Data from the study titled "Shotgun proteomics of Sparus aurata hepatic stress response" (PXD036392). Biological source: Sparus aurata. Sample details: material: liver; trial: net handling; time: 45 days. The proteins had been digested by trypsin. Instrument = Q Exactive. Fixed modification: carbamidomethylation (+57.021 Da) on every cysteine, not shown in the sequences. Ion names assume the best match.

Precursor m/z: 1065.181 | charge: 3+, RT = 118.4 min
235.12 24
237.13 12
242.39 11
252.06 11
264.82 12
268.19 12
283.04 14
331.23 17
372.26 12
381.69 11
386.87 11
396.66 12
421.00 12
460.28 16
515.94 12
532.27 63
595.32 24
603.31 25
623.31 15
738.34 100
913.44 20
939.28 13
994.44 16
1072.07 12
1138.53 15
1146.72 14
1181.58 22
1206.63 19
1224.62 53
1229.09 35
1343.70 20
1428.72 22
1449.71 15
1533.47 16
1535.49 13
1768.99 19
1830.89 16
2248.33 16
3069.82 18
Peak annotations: 331.23 -> y3; 460.28 -> y4; 1206.63 -> y10; 1343.70 -> y11; 623.31 -> b6; 738.34 -> b7; 994.44 -> b17++; 595.32 -> a6
Sequence: LASDHVDPHLCDFLETHYLNEQVEAIK
Estimated confidence: 60%
Alternatives: none found
Observed mass: 3192.521 Da